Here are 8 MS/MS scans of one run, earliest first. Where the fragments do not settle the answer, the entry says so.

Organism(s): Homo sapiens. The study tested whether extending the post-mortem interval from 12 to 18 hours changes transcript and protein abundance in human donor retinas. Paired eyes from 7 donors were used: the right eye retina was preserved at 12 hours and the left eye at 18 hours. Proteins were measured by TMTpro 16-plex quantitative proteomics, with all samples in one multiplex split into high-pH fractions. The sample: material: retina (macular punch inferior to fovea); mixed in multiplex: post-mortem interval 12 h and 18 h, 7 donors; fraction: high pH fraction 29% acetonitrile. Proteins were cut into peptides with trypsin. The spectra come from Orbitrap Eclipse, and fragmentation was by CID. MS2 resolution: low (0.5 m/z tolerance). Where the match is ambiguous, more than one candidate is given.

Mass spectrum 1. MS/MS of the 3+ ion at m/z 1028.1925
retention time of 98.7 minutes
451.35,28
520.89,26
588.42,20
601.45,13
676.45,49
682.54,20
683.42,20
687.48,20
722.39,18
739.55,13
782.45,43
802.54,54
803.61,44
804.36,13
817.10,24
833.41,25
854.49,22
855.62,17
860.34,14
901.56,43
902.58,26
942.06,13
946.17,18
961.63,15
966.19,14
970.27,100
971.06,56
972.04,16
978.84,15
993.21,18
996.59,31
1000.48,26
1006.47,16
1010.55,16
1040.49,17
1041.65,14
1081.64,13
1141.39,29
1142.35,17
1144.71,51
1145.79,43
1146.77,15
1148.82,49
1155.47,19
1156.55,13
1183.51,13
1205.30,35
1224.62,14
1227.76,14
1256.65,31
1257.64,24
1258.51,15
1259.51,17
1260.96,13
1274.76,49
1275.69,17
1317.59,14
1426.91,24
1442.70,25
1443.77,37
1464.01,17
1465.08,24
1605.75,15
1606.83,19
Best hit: [+304.2071]-ALVVDVQN[+0.9840]GYLYWTDWGDHSLIGR, 0.90
Modified residues: a TMTpro tag on the N-terminus and deamidation on N8
Calculated monoisotopic mass: 3081.5521 Da
Measured neutral mass: 3081.556 Da
Residues whose order the peaks leave open: A1-V3, Q7-N8, G9-L11, G17-D18, H19-R24
Fragment ions:
451.35,28 = unassigned
520.89,26 = y9^2
588.42,20 = b3
601.45,13 = unassigned
676.45,49 = unassigned
682.54,20 = y6
683.42,20 = unassigned
687.48,20 = b4
722.39,18 = unassigned
739.55,13 = unassigned
782.45,43 = unassigned
802.54,54 = b5
803.61,44 = unassigned
804.36,13 = unassigned
817.10,24 = unassigned
833.41,25 = unassigned
854.49,22 = y8
855.62,17 = unassigned
860.34,14 = unassigned
901.56,43 = b6
902.58,26 = b6 isotope
942.06,13 = unassigned
946.17,18 = unassigned
961.63,15 = unassigned
966.19,14 = unassigned
970.27,100 = y16^2
971.06,56 = unassigned
972.04,16 = unassigned
978.84,15 = unassigned
993.21,18 = unassigned
996.59,31 = unassigned
1000.48,26 = unassigned
1006.47,16 = unassigned
1010.55,16 = unassigned
1040.49,17 = y9
1041.65,14 = unassigned
1081.64,13 = unassigned
1141.39,29 = y19^2
1142.35,17 = unassigned
1144.71,51 = b8
1145.79,43 = b8 isotope
1146.77,15 = unassigned
1148.82,49 = unassigned
1155.47,19 = y10
1156.55,13 = y10 isotope
1183.51,13 = unassigned
1205.30,35 = unassigned
1224.62,14 = unassigned
1227.76,14 = unassigned
1256.65,31 = y11
1257.64,24 = y11 isotope
1258.51,15 = unassigned
1259.51,17 = unassigned
1260.96,13 = unassigned
1274.76,49 = unassigned
1275.69,17 = unassigned
1317.59,14 = unassigned
1426.91,24 = unassigned
1442.70,25 = y12
1443.77,37 = unassigned
1464.01,17 = unassigned
1465.08,24 = unassigned
1605.75,15 = y13
1606.83,19 = unassigned

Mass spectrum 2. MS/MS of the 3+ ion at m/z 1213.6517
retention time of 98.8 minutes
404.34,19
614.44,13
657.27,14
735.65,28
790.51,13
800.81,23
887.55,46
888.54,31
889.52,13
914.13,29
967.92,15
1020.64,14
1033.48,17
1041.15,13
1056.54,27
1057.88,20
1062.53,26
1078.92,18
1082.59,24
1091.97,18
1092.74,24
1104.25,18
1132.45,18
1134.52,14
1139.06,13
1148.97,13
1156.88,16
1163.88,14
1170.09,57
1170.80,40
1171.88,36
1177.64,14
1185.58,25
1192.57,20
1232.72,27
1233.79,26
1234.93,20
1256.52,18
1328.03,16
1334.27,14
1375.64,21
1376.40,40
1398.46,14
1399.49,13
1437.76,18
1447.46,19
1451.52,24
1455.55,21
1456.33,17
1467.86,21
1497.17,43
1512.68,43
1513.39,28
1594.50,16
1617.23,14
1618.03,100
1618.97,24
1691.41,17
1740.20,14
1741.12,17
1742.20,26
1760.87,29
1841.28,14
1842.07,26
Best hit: [+304.2071]-VPEEQPPNTLIGSLAADYGFPDVGHLYK[+304.2071] isolated at M+3, 0.65
Measured neutral mass: 3637.933 Da (M+3 peak)
Fragment ions:
404.34,19 = b1
614.44,13 = y2
657.27,14 = unassigned
735.65,28 = unassigned
790.51,13 = unassigned
800.81,23 = unassigned
887.55,46 = b5
888.54,31 = b5 isotope
889.52,13 = unassigned
914.13,29 = unassigned
967.92,15 = unassigned
1020.64,14 = y6
1033.48,17 = unassigned
1041.15,13 = unassigned
1056.54,27 = unassigned
1057.88,20 = y17^2
1062.53,26 = unassigned
1078.92,18 = unassigned
1082.59,24 = unassigned
1091.97,18 = unassigned
1092.74,24 = unassigned
1104.25,18 = unassigned
1132.45,18 = unassigned
1134.52,14 = unassigned
1139.06,13 = unassigned
1148.97,13 = unassigned
1156.88,16 = unassigned
1163.88,14 = unassigned
1170.09,57 = unassigned
1170.80,40 = y19^2
1171.88,36 = unassigned
1177.64,14 = b8-18
1185.58,25 = unassigned
1192.57,20 = unassigned
1232.72,27 = y8
1233.79,26 = y8 isotope
1234.93,20 = unassigned
1256.52,18 = unassigned
1328.03,16 = unassigned
1334.27,14 = unassigned
1375.64,21 = y23^2
1376.40,40 = unassigned
1398.46,14 = unassigned
1399.49,13 = unassigned
1437.76,18 = unassigned
1447.46,19 = unassigned
1451.52,24 = unassigned
1455.55,21 = b25^2
1456.33,17 = unassigned
1467.86,21 = unassigned
1497.17,43 = unassigned
1512.68,43 = unassigned
1513.39,28 = unassigned
1594.50,16 = unassigned
1617.23,14 = y27^2
1618.03,100 = unassigned
1618.97,24 = unassigned
1691.41,17 = unassigned
1740.20,14 = unassigned
1741.12,17 = unassigned
1742.20,26 = unassigned
1760.87,29 = unassigned
1841.28,14 = unassigned
1842.07,26 = unassigned

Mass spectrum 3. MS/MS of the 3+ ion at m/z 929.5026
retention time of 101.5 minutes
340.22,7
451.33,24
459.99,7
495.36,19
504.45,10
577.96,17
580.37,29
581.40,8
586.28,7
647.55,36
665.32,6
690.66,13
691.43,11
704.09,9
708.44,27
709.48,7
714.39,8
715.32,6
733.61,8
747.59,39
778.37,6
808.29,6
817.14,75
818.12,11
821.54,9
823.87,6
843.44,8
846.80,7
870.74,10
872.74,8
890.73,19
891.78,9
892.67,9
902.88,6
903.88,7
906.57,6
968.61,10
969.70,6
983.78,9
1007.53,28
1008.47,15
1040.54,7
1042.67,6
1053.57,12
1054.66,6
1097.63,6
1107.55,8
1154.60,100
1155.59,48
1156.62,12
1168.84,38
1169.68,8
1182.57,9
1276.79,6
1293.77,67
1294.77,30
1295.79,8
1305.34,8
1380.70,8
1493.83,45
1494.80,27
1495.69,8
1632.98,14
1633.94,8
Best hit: [+304.2071]-PGGDFGTAFPEIPVEFLQEK[+304.2071], 0.99
Modified residues: a TMTpro tag on the N-terminus and a TMTpro tag on K20
Calculated monoisotopic mass: 2785.4824 Da
Measured neutral mass: 2785.486 Da
Residues whose order the peaks leave open: P1-F5, G6-A8, P10-E11, P13-V14
Fragment ions:
340.22,7 = unassigned
451.33,24 = y1
459.99,7 = unassigned
495.36,19 = unassigned
504.45,10 = b8^2
577.96,17 = b9^2
580.37,29 = y2
581.40,8 = y2 isotope
586.28,7 = unassigned
647.55,36 = y8^2
665.32,6 = unassigned
690.66,13 = b11^2
691.43,11 = unassigned
704.09,9 = y9^2
708.44,27 = y3
709.48,7 = y3 isotope
714.39,8 = unassigned
715.32,6 = unassigned
733.61,8 = unassigned
747.59,39 = b12^2
778.37,6 = b5
808.29,6 = unassigned
817.14,75 = y11^2
818.12,11 = unassigned
821.54,9 = y4
823.87,6 = unassigned
843.44,8 = unassigned
846.80,7 = unassigned
870.74,10 = unassigned
872.74,8 = unassigned
890.73,19 = y12^2
891.78,9 = unassigned
892.67,9 = unassigned
902.88,6 = unassigned
903.88,7 = unassigned
906.57,6 = unassigned
968.61,10 = y5
969.70,6 = y5 isotope
983.78,9 = b16^2
1007.53,28 = b8
1008.47,15 = b8 isotope
1040.54,7 = b17^2
1042.67,6 = unassigned
1053.57,12 = unassigned
1054.66,6 = unassigned
1097.63,6 = y6
1107.55,8 = unassigned
1154.60,100 = b9
1155.59,48 = b9 isotope
1156.62,12 = unassigned
1168.84,38 = b19^2
1169.68,8 = unassigned
1182.57,9 = unassigned
1276.79,6 = y8-17
1293.77,67 = y8
1294.77,30 = y8 isotope
1295.79,8 = unassigned
1305.34,8 = unassigned
1380.70,8 = b11
1493.83,45 = b12
1494.80,27 = b12 isotope
1495.69,8 = unassigned
1632.98,14 = y11
1633.94,8 = y11 isotope

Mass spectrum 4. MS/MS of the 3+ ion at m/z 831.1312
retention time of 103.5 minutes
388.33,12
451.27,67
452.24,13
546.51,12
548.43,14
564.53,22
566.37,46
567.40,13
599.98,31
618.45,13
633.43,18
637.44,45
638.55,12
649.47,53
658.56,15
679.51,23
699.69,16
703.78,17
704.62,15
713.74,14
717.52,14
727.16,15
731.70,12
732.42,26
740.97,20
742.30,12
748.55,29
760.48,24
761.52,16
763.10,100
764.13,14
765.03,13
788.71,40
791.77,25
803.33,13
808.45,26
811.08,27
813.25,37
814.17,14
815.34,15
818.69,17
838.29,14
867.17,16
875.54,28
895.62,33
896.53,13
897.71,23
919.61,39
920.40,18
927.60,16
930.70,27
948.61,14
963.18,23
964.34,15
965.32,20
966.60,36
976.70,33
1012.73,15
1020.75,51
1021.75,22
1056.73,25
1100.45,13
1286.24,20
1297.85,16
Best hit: [+304.2071]-TGVAFFEAAVQVGTEDLK[+304.2071] isolated at M+1, 0.99
Modified residues: a TMTpro tag on the N-terminus and a TMTpro tag on K18
Calculated monoisotopic mass: 2489.3663 Da
Measured neutral mass: 2490.372 Da (M+1 peak)
Residues whose order the peaks leave open: T1-V3
Fragment ions:
388.33,12 = unassigned
451.27,67 = y1
452.24,13 = y1 isotope
546.51,12 = y2-18
548.43,14 = unassigned
564.53,22 = y2
566.37,46 = unassigned
567.40,13 = unassigned
599.98,31 = b9^2
618.45,13 = unassigned
633.43,18 = b4
637.44,45 = unassigned
638.55,12 = unassigned
649.47,53 = b10^2
658.56,15 = unassigned
679.51,23 = y3
699.69,16 = unassigned
703.78,17 = unassigned
704.62,15 = unassigned
713.74,14 = b11^2
717.52,14 = unassigned
727.16,15 = unassigned
731.70,12 = unassigned
732.42,26 = unassigned
740.97,20 = unassigned
742.30,12 = unassigned
748.55,29 = unassigned
760.48,24 = unassigned
761.52,16 = unassigned
763.10,100 = b12^2
764.13,14 = unassigned
765.03,13 = unassigned
788.71,40 = unassigned
791.77,25 = b13^2
803.33,13 = unassigned
808.45,26 = y4
811.08,27 = unassigned
813.25,37 = unassigned
814.17,14 = unassigned
815.34,15 = unassigned
818.69,17 = unassigned
838.29,14 = unassigned
867.17,16 = unassigned
875.54,28 = unassigned
895.62,33 = unassigned
896.53,13 = unassigned
897.71,23 = b15-18^2
919.61,39 = unassigned
920.40,18 = unassigned
927.60,16 = b6
930.70,27 = unassigned
948.61,14 = y6-18
963.18,23 = unassigned
964.34,15 = unassigned
965.32,20 = y15^2
966.60,36 = y6
976.70,33 = unassigned
1012.73,15 = unassigned
1020.75,51 = b17^2
1021.75,22 = unassigned
1056.73,25 = b7
1100.45,13 = unassigned
1286.24,20 = unassigned
1297.85,16 = b10

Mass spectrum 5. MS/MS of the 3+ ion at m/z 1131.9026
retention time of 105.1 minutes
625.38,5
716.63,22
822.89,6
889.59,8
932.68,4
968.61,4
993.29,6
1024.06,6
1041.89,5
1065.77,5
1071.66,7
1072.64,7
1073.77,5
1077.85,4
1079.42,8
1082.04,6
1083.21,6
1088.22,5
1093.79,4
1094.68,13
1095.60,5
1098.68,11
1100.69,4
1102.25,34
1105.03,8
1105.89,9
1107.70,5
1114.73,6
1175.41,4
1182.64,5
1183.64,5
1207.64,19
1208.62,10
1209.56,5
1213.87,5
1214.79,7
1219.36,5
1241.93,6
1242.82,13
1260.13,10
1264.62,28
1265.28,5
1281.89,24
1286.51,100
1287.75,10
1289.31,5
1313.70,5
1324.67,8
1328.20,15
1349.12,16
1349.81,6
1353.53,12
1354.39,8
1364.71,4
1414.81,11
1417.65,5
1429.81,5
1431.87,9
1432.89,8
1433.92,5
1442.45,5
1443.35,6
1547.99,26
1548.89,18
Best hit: [+304.2071]-LMSANASDLPLNIEC[+57.0215]FMN[+0.9840]DLDVSSK[+304.2071], 0.60
Measured neutral mass: 3392.686 Da
Fragment ions:
625.38,5 = y3
716.63,22 = unassigned
822.89,6 = unassigned
889.59,8 = unassigned
932.68,4 = unassigned
968.61,4 = unassigned
993.29,6 = unassigned
1024.06,6 = unassigned
1041.89,5 = unassigned
1065.77,5 = unassigned
1071.66,7 = unassigned
1072.64,7 = unassigned
1073.77,5 = unassigned
1077.85,4 = unassigned
1079.42,8 = unassigned
1082.04,6 = unassigned
1083.21,6 = unassigned
1088.22,5 = unassigned
1093.79,4 = unassigned
1094.68,13 = unassigned
1095.60,5 = unassigned
1098.68,11 = unassigned
1100.69,4 = unassigned
1102.25,34 = unassigned
1105.03,8 = unassigned
1105.89,9 = unassigned
1107.70,5 = unassigned
1114.73,6 = unassigned
1175.41,4 = unassigned
1182.64,5 = y8
1183.64,5 = unassigned
1207.64,19 = b9
1208.62,10 = b9 isotope
1209.56,5 = unassigned
1213.87,5 = unassigned
1214.79,7 = unassigned
1219.36,5 = unassigned
1241.93,6 = unassigned
1242.82,13 = y19-18^2
1260.13,10 = unassigned
1264.62,28 = unassigned
1265.28,5 = unassigned
1281.89,24 = unassigned
1286.51,100 = unassigned
1287.75,10 = unassigned
1289.31,5 = unassigned
1313.70,5 = y9
1324.67,8 = unassigned
1328.20,15 = unassigned
1349.12,16 = unassigned
1349.81,6 = unassigned
1353.53,12 = unassigned
1354.39,8 = unassigned
1364.71,4 = unassigned
1414.81,11 = unassigned
1417.65,5 = b11
1429.81,5 = unassigned
1431.87,9 = unassigned
1432.89,8 = unassigned
1433.92,5 = unassigned
1442.45,5 = unassigned
1443.35,6 = unassigned
1547.99,26 = unassigned
1548.89,18 = unassigned

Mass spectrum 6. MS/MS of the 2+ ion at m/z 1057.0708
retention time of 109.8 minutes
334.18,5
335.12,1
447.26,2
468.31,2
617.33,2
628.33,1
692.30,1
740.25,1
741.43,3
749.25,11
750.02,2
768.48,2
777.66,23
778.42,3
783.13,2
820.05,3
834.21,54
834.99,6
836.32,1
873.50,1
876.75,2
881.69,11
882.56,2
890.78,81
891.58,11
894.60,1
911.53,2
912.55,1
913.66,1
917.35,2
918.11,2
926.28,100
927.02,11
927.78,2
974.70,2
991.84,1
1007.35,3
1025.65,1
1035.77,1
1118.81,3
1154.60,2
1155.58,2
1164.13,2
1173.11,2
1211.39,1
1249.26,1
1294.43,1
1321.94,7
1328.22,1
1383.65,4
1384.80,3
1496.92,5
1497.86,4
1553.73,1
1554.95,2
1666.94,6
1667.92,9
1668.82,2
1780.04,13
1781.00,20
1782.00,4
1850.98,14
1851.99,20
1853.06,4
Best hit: [+304.2071]-YC[+57.0215]IGLNETQLGIIAPF, 0.90
Modified residues: a TMTpro tag on the N-terminus and carbamidomethylation on C2
Calculated monoisotopic mass: 2112.1250 Da
Measured neutral mass: 2112.127 Da
Residues whose order the peaks leave open: G4-L5, N6-E7, T8-Q9, G11-I12, P15-F16
Fragment ions:
334.18,5 = y3
335.12,1 = unassigned
447.26,2 = y4
468.31,2 = b1
617.33,2 = unassigned
628.33,1 = b2
692.30,1 = unassigned
740.25,1 = unassigned
741.43,3 = b3
749.25,11 = unassigned
750.02,2 = unassigned
768.48,2 = unassigned
777.66,23 = unassigned
778.42,3 = unassigned
783.13,2 = unassigned
820.05,3 = unassigned
834.21,54 = unassigned
834.99,6 = unassigned
836.32,1 = unassigned
873.50,1 = unassigned
876.75,2 = unassigned
881.69,11 = unassigned
882.56,2 = unassigned
890.78,81 = unassigned
891.58,11 = unassigned
894.60,1 = unassigned
911.53,2 = b5
912.55,1 = b5 isotope
913.66,1 = unassigned
917.35,2 = unassigned
918.11,2 = unassigned
926.28,100 = unassigned
927.02,11 = unassigned
927.78,2 = unassigned
974.70,2 = unassigned
991.84,1 = unassigned
1007.35,3 = unassigned
1025.65,1 = unassigned
1035.77,1 = unassigned
1118.81,3 = unassigned
1154.60,2 = b7
1155.58,2 = unassigned
1164.13,2 = unassigned
1173.11,2 = unassigned
1211.39,1 = unassigned
1249.26,1 = unassigned
1294.43,1 = unassigned
1321.94,7 = unassigned
1328.22,1 = unassigned
1383.65,4 = b9
1384.80,3 = b9 isotope
1496.92,5 = b10
1497.86,4 = b10 isotope
1553.73,1 = unassigned
1554.95,2 = unassigned
1666.94,6 = b12
1667.92,9 = unassigned
1668.82,2 = unassigned
1780.04,13 = b13
1781.00,20 = unassigned
1782.00,4 = unassigned
1850.98,14 = b14
1851.99,20 = unassigned
1853.06,4 = unassigned

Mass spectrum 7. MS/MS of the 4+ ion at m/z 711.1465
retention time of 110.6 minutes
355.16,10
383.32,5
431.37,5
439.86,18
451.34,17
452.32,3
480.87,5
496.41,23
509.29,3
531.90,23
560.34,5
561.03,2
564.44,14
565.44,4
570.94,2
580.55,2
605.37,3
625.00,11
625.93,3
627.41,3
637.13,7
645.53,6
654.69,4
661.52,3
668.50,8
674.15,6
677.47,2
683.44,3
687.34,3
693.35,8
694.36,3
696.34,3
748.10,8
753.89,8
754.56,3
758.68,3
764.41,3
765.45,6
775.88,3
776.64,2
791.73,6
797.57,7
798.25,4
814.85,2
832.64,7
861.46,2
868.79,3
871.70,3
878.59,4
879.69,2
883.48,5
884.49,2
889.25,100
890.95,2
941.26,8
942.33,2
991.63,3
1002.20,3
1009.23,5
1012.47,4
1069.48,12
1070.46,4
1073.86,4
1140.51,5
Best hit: [+304.2071]-ELENAVGSWTDDLTQLSLLK[+304.2071] isolated at M+1, 0.90
Modified residues: a TMTpro tag on the N-terminus and a TMTpro tag on K20
Calculated monoisotopic mass: 2839.5464 Da
Measured neutral mass: 2840.557 Da (M+1 peak)
Residues whose order the peaks leave open: E1-A5, G7-L16
Fragment ions:
355.16,10 = unassigned
383.32,5 = unassigned
431.37,5 = unassigned
439.86,18 = unassigned
451.34,17 = y1
452.32,3 = y1 isotope
480.87,5 = unassigned
496.41,23 = unassigned
509.29,3 = unassigned
531.90,23 = unassigned
560.34,5 = unassigned
561.03,2 = unassigned
564.44,14 = y2
565.44,4 = y2 isotope
570.94,2 = unassigned
580.55,2 = unassigned
605.37,3 = unassigned
625.00,11 = unassigned
625.93,3 = unassigned
627.41,3 = unassigned
637.13,7 = unassigned
645.53,6 = unassigned
654.69,4 = unassigned
661.52,3 = unassigned
668.50,8 = unassigned
674.15,6 = unassigned
677.47,2 = y3
683.44,3 = unassigned
687.34,3 = unassigned
693.35,8 = unassigned
694.36,3 = unassigned
696.34,3 = unassigned
748.10,8 = unassigned
753.89,8 = unassigned
754.56,3 = unassigned
758.68,3 = unassigned
764.41,3 = y4
765.45,6 = unassigned
775.88,3 = unassigned
776.64,2 = unassigned
791.73,6 = unassigned
797.57,7 = unassigned
798.25,4 = unassigned
814.85,2 = unassigned
832.64,7 = unassigned
861.46,2 = b5
868.79,3 = unassigned
871.70,3 = unassigned
878.59,4 = unassigned
879.69,2 = unassigned
883.48,5 = unassigned
884.49,2 = unassigned
889.25,100 = unassigned
890.95,2 = unassigned
941.26,8 = y14^2
942.33,2 = unassigned
991.63,3 = unassigned
1002.20,3 = unassigned
1009.23,5 = unassigned
1012.47,4 = unassigned
1069.48,12 = unassigned
1070.46,4 = unassigned
1073.86,4 = unassigned
1140.51,5 = unassigned

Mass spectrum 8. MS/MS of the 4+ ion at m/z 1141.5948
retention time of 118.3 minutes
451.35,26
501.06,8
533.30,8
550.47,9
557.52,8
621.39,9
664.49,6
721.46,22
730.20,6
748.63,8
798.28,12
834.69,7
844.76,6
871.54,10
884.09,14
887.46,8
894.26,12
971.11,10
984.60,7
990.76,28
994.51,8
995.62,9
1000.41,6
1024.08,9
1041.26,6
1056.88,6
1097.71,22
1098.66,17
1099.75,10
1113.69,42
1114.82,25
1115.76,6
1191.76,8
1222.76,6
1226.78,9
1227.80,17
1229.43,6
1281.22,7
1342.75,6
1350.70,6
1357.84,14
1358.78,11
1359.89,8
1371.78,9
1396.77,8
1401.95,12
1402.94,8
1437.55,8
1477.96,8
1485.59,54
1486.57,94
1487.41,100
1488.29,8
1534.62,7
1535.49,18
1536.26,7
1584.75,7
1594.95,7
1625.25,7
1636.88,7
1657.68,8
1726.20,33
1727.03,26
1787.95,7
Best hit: [+304.2071]-LDPQELLPWVVPNNQGIAQEEALHLIDEMDLN[+0.9840]GDK[+304.2071], 0.80
Measured neutral mass: 4562.350 Da
Fragment ions:
451.35,26 = y1
501.06,8 = unassigned
533.30,8 = b2
550.47,9 = unassigned
557.52,8 = b7^2
621.39,9 = unassigned
664.49,6 = unassigned
721.46,22 = y4-17
730.20,6 = unassigned
748.63,8 = b10^2
798.28,12 = b11^2
834.69,7 = unassigned
844.76,6 = unassigned
871.54,10 = unassigned
884.09,14 = unassigned
887.46,8 = b5
894.26,12 = unassigned
971.11,10 = unassigned
984.60,7 = unassigned
990.76,28 = y24^3
994.51,8 = unassigned
995.62,9 = unassigned
1000.41,6 = unassigned
1024.08,9 = unassigned
1041.26,6 = unassigned
1056.88,6 = y26^3
1097.71,22 = y7
1098.66,17 = y7 isotope
1099.75,10 = unassigned
1113.69,42 = b7
1114.82,25 = b7 isotope
1115.76,6 = unassigned
1191.76,8 = unassigned
1222.76,6 = unassigned
1226.78,9 = y8
1227.80,17 = unassigned
1229.43,6 = unassigned
1281.22,7 = unassigned
1342.75,6 = unassigned
1350.70,6 = unassigned
1357.84,14 = unassigned
1358.78,11 = unassigned
1359.89,8 = unassigned
1371.78,9 = unassigned
1396.77,8 = b9
1401.95,12 = unassigned
1402.94,8 = unassigned
1437.55,8 = unassigned
1477.96,8 = b10-18
1485.59,54 = y24^2
1486.57,94 = unassigned
1487.41,100 = unassigned
1488.29,8 = unassigned
1534.62,7 = unassigned
1535.49,18 = unassigned
1536.26,7 = unassigned
1584.75,7 = y26^2
1594.95,7 = b11
1625.25,7 = unassigned
1636.88,7 = unassigned
1657.68,8 = unassigned
1726.20,33 = y28^2
1727.03,26 = unassigned
1787.95,7 = b13-18